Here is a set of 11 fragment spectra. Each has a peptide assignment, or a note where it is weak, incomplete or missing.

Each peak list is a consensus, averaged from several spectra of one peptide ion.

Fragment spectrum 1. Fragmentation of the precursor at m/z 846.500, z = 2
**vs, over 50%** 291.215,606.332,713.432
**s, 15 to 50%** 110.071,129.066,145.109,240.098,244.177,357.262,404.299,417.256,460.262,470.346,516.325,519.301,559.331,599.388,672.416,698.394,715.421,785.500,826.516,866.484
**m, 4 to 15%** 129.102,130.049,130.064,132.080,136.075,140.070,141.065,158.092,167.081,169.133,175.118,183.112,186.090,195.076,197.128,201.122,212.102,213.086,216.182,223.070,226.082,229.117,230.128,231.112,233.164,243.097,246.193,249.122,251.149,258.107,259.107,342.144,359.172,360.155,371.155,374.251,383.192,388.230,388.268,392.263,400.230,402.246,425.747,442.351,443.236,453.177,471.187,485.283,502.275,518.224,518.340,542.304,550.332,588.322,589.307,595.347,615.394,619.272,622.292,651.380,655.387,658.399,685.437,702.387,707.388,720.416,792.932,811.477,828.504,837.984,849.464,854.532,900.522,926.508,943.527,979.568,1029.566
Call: (itraq4)-VILENIFISNNK(itraq4) (0.99)
What each peak is:
intact tag	145.109
a1	216.182
b1	244.177
y1	291.215
b2	357.262
y2-NH3	388.230
a3	442.351
b3	470.346
y3-NH3	502.275
y3	519.301
y4-H2O	588.322
y4-NH3	589.307
b4	599.388
y4	606.332
a5	685.437
y5-NH3	702.387
b5	713.432
b6	826.516
precursor-NH3(2+)	837.984
y6-NH3	849.464
y6	866.484
y7	979.568

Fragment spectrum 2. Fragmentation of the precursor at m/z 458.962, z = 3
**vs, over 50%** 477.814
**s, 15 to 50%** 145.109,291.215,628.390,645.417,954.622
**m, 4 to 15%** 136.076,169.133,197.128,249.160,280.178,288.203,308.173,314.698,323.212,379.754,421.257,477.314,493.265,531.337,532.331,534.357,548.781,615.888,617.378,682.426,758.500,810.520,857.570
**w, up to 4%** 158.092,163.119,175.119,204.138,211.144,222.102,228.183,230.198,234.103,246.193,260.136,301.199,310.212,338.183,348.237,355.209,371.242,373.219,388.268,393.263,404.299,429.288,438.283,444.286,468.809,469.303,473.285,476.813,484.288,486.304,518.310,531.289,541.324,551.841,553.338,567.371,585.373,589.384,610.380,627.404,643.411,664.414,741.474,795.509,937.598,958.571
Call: (itraq4)-YIPVLPTRK(itraq4) (0.99)
What each peak is:
immonium Y	136.076
intact tag	145.109
int PV-CO	169.133
int PV	197.128
int IP	211.144
a1	280.178
y1	291.215
b1	308.173
int IPV	310.212
y4-NH3(2+)	314.698
y4(2+)	323.212
int PTR	355.209
y5-NH3(2+)	371.242
y5(2+)	379.754
a2	393.263
b2	421.257
y6(2+)	429.288
y7-H2O(2+)	468.809
y7-NH3(2+)	469.303
y7(2+)	477.814
b3	518.310
y3-NH3	531.337
y8(2+)	534.357
a4	589.384
b4	617.378
y4-H2O	627.404
y4-NH3	628.390
y4	645.417
int PVLPTR	664.414
y5-NH3	741.474
y5	758.500
y6	857.570
y7-NH3	937.598
y7	954.622

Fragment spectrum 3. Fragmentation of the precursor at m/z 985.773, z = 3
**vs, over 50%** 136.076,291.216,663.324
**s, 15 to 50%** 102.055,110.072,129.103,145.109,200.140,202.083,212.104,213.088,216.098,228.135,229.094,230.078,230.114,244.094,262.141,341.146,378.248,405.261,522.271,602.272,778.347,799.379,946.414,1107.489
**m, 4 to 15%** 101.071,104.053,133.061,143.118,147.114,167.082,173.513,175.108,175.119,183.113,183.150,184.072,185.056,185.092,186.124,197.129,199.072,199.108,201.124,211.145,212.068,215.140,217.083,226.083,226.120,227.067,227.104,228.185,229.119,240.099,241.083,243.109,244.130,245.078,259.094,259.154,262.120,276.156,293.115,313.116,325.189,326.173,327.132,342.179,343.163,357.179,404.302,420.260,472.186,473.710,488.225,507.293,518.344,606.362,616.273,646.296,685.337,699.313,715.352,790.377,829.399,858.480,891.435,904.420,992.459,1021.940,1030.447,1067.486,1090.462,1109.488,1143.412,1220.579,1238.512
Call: (itraq4)-YVDYNM(ox)YEQPENMNLIDPNNYR (0.90)
What each peak is:
immonium Q	101.071
immonium E	102.055
immonium M	104.053
immonium Y	136.076
intact tag	145.109
y1	175.119
int IDP	326.173
int DPN	327.132
int PEN	341.146
int PENM	472.186
b3	522.271
y5-NH3	646.296
y5	663.324
b4	685.337
int PENMNL	699.313
y6	778.347
b5	799.379
y7	891.435
b6	946.414
b7	1109.488
b8	1238.512

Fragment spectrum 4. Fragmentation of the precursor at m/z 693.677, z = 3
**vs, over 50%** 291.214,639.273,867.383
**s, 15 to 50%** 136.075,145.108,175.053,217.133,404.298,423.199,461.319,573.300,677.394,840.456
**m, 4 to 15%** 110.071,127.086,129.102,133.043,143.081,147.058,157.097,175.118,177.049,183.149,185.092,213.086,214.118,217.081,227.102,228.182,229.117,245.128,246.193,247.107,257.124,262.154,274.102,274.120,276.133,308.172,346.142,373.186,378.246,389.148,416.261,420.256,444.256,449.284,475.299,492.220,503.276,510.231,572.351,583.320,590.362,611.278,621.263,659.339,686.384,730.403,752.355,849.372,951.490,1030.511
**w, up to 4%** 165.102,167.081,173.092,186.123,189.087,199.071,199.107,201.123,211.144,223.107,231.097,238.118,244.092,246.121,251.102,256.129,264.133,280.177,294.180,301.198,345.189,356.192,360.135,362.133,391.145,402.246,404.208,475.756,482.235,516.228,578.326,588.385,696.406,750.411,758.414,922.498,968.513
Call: (itraq4)-YDSEIDPFQYSEGLK(itraq4) (0.99)
What each peak is:
immonium Y	136.075
intact tag	145.108
int DP-CO	185.092
int SE-CO	189.087
int SE-H2O	199.071
int ID-CO	201.123
int DP	213.086
int SE	217.081
int PF-CO	217.133
int YS-CO	223.107
int ID	229.117
int PF	245.128
int YS	251.102
int SEG	274.102
int FQ	276.133
a1	280.177
y1	291.214
b1	308.172
int PFQ	373.186
y2	404.298
b2	423.199
y3	461.319
y7-H2O(2+)	475.756
a3	482.235
b3-H2O	492.220
b3	510.231
y4-H2O	572.351
y4	590.362
a4	611.278
b4-H2O	621.263
b4	639.273
y5	677.394
b5	752.355
y6	840.456
b6-H2O	849.372
b6	867.383
y7-NH3	951.490
y7	968.513

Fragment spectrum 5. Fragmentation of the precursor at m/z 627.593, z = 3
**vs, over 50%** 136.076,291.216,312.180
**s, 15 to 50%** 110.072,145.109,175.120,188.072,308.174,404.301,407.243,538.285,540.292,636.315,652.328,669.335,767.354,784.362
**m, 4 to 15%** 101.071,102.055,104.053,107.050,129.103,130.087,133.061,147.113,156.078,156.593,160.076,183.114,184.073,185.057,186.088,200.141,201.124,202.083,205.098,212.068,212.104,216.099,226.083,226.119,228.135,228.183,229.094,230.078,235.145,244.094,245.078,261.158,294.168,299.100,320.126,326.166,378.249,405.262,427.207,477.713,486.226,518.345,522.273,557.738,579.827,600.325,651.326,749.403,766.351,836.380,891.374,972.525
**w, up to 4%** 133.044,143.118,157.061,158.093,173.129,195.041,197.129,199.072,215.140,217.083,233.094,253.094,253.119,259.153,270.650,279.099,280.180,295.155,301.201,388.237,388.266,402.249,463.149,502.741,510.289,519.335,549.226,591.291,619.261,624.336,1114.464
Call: (itraq4)-YVMNDS(ph)YDELDHR (0.60); alternatively (itraq4)-YVMNDSY(ph)DELDHR (0.35)
What each peak is under the best match:
immonium E	102.055
immonium M	104.053
immonium H	110.072
immonium Y	136.076
intact tag	145.109
y2(2+)	156.593
y1-NH3	158.093
y1	175.120
int ND-CO	202.083
int DE-CO	217.083
int ND	230.078
int DE	245.078
int DH	253.094
y4(2+)	270.650
int YD	279.099
a1	280.180
y2-H2O	294.168
y2-NH3	295.155
b1	308.174
y2	312.180
y5-H2O(2+)	326.166
b2	407.243
y3	427.207
a3	510.289
b3	538.285
y4	540.292
a4	624.336
y5-H2O	651.326
b4	652.328
y5	669.335
y6-H2O	766.351
b5	767.354
y6	784.362
b6-H3PO4	836.380

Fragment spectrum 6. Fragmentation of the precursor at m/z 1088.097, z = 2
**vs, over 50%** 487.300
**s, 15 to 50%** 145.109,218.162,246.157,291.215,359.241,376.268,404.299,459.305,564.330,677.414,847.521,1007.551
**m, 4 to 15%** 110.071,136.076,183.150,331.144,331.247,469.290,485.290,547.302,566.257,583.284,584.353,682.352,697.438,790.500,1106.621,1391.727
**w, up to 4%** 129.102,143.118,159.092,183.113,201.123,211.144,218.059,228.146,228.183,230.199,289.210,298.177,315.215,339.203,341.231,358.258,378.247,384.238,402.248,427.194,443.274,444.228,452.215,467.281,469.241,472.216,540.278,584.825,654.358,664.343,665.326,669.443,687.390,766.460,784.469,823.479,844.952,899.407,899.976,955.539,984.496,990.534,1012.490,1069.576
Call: (itraq4)-TLQPLSGNNVC(cam)GLLC(cam)IK(itraq4) (0.99)
What each peak is:
intact tag	145.109
int LS-H2O	183.113
int PL-CO	183.150
int LS	201.123
int PL	211.144
int C(cam)G	218.059
a1	218.162
b1	246.157
y1	291.215
int PLS	298.177
int C(cam)GL	331.144
a2	331.247
int LQP	339.203
b2-H2O	341.231
b2	359.241
y2	404.299
int C(cam)GLL	444.228
a3	459.305
int PLSGN	469.241
b3-H2O	469.290
b3	487.300
y3-NH3	547.302
y3	564.330
int PLSGNN	583.284
b4	584.353
a5	669.443
y4	677.414
b5	697.438
b6-H2O	766.460
b6	784.469
y5	790.500
b7-H2O	823.479
y14(2+)	844.952
y6	847.521
y15-H2O(2+)	899.976
b8	955.539
y7	1007.551
b9	1069.576
y8	1106.621
y11	1391.727

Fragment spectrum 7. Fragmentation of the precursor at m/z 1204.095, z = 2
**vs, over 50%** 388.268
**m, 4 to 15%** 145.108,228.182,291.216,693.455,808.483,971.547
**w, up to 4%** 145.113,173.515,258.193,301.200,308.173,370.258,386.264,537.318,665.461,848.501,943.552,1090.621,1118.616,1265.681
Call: (itraq4)-YIK(itraq4)DYFFSFMC(cam)NDPK(itraq4) (0.99)
What each peak is:
intact tag	145.108
y1	291.216
b1	308.173
y2-H2O	370.258
y2	388.268
a3	665.461
b3	693.455
b4	808.483
a5	943.552
b5	971.547
a6	1090.621
b6	1118.616
b7	1265.681

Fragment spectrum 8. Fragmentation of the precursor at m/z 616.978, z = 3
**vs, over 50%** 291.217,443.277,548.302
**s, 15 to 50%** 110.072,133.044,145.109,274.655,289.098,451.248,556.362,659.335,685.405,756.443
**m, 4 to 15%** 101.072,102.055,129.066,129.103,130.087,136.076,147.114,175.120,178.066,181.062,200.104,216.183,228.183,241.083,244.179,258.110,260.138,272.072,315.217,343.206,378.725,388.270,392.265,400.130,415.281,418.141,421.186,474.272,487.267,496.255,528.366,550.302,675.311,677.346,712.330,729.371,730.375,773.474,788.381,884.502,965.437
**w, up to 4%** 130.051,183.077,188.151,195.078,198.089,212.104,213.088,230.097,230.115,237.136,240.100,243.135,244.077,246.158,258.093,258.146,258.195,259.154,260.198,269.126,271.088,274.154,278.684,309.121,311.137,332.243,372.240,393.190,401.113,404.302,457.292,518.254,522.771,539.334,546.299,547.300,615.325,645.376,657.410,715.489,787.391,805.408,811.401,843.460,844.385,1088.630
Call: (itraq4)-VAQLEAQC(cam)QEPC(cam)K(itraq4) (0.99)
What each peak is:
immonium Q	101.072
immonium E	102.055
immonium C(cam)	133.044
intact tag	145.109
int AQ	200.104
a1	216.183
int PC(cam)-CO	230.097
int QE-CO	230.115
int QE-H2O	240.100
int LE	243.135
b1	244.179
int PC(cam)	258.093
int QE	258.110
y3(2+)	274.655
int QC(cam)	289.098
y1	291.217
b2	315.217
int C(cam)QE-H2O	400.130
a3	415.281
int C(cam)QE	418.141
b3	443.277
y2	451.248
a4	528.366
b4-NH3	539.334
y3	548.302
b4	556.362
a5	657.410
y4-H2O	659.335
y4	677.346
b5	685.405
b6	756.443
y5-H2O	787.391
y5-NH3	788.381
y5	805.408
b7	884.502
y6	965.437

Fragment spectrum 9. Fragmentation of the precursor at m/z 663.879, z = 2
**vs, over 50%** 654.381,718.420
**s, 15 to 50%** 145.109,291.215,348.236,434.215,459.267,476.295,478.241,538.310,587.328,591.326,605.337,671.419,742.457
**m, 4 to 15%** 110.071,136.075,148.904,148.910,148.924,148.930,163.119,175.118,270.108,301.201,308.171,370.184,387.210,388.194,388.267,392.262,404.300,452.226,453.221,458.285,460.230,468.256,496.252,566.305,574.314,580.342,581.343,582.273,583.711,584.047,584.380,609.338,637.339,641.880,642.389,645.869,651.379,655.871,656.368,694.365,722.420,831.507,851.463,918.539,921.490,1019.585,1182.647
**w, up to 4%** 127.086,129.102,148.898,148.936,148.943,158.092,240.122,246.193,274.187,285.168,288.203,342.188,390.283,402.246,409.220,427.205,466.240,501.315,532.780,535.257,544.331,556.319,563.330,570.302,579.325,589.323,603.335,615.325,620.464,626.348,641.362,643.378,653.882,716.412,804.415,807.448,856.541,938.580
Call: (itraq4)-YTSILEQGK(itraq4) (0.99)
What each peak is:
immonium Y	136.075
intact tag	145.109
y1-NH3	274.187
y1	291.215
b1	308.171
y2	348.236
b2	409.220
y3-H2O	458.285
y3-NH3	459.267
a3	468.256
y3	476.295
b3-H2O	478.241
b3	496.252
a4	581.343
y4-H2O	587.328
b4-H2O	591.326
y4	605.337
b4	609.338
y5	718.420
b5	722.420
y6	831.507
b6	851.463
y7	918.539
y8	1019.585

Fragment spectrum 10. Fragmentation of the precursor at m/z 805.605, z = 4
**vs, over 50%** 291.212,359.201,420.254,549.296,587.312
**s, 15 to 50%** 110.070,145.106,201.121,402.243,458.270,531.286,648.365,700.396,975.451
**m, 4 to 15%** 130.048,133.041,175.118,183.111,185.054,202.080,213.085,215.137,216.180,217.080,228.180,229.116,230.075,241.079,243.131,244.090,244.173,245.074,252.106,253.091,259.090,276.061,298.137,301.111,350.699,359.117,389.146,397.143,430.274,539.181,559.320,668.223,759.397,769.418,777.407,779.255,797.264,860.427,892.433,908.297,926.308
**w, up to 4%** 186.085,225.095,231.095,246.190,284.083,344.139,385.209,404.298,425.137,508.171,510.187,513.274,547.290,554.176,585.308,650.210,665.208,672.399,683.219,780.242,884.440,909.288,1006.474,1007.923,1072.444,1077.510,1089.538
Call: (itraq4)-VDVELC(cam)DIEEGDDHNEEANDEVEEK(itraq4) (0.99)
What each peak is:
immonium H	110.070
immonium C(cam)	133.041
intact tag	145.106
int AN	186.085
int VE-CO	201.121
int ND-CO	202.080
int EL-CO	215.137
a1	216.180
int DE-CO	217.080
int DH-CO	225.095
int VE	229.116
int ND	230.075
int EE-CO	231.095
int EE-H2O	241.079
int EL	243.131
int NE	244.090
b1	244.173
int DE	245.074
int HN	252.106
int DH	253.091
int EE	259.090
int C(cam)D	276.061
y1	291.212
int AND	301.111
int DVE	344.139
int NDE	359.117
b2	359.201
int LC(cam)D	389.146
y2-H2O	402.243
y2	420.254
int GDDH	425.137
a3	430.274
b3	458.270
int HNEE	510.187
y3-H2O	531.286
y3	549.296
a4	559.320
b4	587.312
y4	648.365
a5	672.399
b5	700.396
y5-H2O	759.397
y5	777.407
b6	860.427
y6	892.433
b7	975.451
y7	1006.474
y8	1077.510

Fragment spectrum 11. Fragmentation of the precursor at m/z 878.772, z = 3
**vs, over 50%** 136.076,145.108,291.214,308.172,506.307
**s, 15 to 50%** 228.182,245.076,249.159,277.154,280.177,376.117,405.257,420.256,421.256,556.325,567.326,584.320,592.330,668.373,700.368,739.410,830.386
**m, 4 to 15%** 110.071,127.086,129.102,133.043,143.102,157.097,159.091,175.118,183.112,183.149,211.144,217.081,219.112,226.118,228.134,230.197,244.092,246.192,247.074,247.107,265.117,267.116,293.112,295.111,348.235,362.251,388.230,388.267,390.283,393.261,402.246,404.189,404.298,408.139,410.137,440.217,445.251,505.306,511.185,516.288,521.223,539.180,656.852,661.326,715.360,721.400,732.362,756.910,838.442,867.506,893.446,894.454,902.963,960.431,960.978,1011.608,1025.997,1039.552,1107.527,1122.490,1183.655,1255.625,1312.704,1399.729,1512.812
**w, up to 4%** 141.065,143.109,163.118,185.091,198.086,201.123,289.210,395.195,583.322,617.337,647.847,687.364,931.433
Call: (itraq4)-YLYMDEYLSEGDK(itraq4)ATFEK(itraq4) (0.99)
What each peak is:
immonium Y	136.076
intact tag	145.108
int LS-H2O	183.112
int LS	201.123
int SE	217.081
int DE	245.076
int MD	247.074
int LY-CO	249.159
int EY-CO	265.117
int YM-CO	267.116
int LY	277.154
a1	280.177
y1	291.214
int EY	293.112
int YM	295.111
b1	308.172
int MDE	376.117
int DK(itraq4)	388.230
a2	393.261
y2-H2O	402.246
int DEY	408.139
int YMD	410.137
y2	420.256
b2	421.256
int GDK(itraq4)	445.251
y6(2+)	506.307
int GDK(itraq4)A	516.288
int DEYL	521.223
int YMDE	539.180
a3	556.325
y3	567.326
y8-H2O(2+)	583.322
b3	584.320
y8(2+)	592.330
y9-H2O(2+)	647.847
y9(2+)	656.852
y4	668.373
a4	687.364
y10(2+)	700.368
b4	715.360
y5-H2O	721.400
y5	739.410
y11(2+)	756.910
b5	830.386
y12(2+)	838.442
y13-NH3(2+)	894.454
y13(2+)	902.963
y6	1011.608
y15(2+)	1025.997
y16(2+)	1107.527
b7	1122.490
y8	1183.655
y9	1312.704
y10	1399.729
y11	1512.812

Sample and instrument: The biological material was derived from Plasmodium falciparum. Fragmentation mode: HCD.